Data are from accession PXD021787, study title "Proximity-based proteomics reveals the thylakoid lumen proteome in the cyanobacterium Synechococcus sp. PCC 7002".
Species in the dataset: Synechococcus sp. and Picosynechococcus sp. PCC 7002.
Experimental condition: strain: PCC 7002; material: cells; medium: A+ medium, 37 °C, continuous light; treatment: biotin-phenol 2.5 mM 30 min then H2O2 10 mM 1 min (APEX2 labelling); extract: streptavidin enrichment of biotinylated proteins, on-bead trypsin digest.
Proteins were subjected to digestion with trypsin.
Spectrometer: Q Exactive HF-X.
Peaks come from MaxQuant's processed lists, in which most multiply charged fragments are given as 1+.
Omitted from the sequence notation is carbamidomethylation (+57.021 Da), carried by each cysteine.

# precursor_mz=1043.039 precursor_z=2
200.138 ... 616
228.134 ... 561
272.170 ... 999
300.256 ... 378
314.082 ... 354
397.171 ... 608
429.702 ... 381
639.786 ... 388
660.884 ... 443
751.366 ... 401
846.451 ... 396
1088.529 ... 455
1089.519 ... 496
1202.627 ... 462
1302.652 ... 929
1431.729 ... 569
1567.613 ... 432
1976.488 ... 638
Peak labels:
272.170 y2 +PR
846.451 y7
1088.529 y9 +NQ
228.134 b2 +QV
397.171 b4-NH3
200.138 a2
Rank 1: QVADLQQTLNQDFLAQPR (60%)
Precursor neutral mass: 2084.063 Da